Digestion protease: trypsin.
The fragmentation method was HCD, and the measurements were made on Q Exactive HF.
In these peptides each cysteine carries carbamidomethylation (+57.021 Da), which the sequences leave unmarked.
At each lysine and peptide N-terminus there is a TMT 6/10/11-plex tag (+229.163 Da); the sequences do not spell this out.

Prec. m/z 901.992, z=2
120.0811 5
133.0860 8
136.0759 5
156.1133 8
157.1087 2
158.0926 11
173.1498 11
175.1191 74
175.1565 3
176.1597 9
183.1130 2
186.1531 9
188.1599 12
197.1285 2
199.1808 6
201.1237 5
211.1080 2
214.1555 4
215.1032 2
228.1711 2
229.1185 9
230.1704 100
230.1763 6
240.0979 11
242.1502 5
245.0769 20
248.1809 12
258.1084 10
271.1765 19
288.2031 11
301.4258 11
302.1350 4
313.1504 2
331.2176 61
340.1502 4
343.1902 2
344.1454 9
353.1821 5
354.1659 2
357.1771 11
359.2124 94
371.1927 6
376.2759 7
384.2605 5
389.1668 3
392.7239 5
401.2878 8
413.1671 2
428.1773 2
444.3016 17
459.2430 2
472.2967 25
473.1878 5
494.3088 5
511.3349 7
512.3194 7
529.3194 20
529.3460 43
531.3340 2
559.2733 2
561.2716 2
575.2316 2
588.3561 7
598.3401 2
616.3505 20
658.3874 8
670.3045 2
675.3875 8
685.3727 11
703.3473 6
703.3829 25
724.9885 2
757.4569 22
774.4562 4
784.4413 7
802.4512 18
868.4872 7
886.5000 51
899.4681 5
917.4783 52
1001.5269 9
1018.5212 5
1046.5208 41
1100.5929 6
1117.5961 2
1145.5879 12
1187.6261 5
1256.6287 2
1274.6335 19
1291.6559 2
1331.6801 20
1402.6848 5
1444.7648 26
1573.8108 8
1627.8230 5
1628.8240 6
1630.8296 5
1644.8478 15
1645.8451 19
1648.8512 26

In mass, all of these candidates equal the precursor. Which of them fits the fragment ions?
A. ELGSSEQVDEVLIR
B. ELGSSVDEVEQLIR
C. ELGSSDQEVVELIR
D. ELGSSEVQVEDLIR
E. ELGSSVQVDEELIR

Choose B, ELGSSVDEVEQLIR.

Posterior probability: 99%
Matched peaks:
157.1087: y1-18
158.0926: y1-17
175.1191: y1
201.1237: EV-28 internal
211.1080: EV-18 internal
214.1555: QL-28 internal
215.1032: VD internal
229.1185: EV internal
230.1704: whole tag
240.0979: EQ-18 internal
242.1502: QL internal
245.0769: DE internal
258.1084: EQ internal
271.1765: y2-17
288.2031: y2
302.1350: SVD internal
331.2176: a1
344.1454: VDE internal
353.1821: EQL-18 internal
357.1771: VEQ internal
359.2124: b1
371.1927: EQL internal
384.2605: y3-17
389.1668: SSVD internal
401.2878: y3
444.3016: a2
472.2967: b2
473.1878: DEVE internal
511.3349: y4-18
512.3194: y4-17
529.3194: b3
529.3460: y4
588.3561: a4
598.3401: b4-18
616.3505: b4
658.3874: y5
675.3875: a5
685.3727: b5-18
703.3829: b5
757.4569: y6
774.4562: a6
784.4413: b6-18
802.4512: b6
868.4872: y7-18
886.5000: y7
899.4681: b7-18
917.4783: b7
1001.5269: y8
1018.5212: a8
1046.5208: b8
1100.5929: y9
1117.5961: a9
1145.5879: b9
1187.6261: y10
1256.6287: b10-18
1274.6335: b10
1331.6801: y12
1402.6848: b11
1444.7648: y13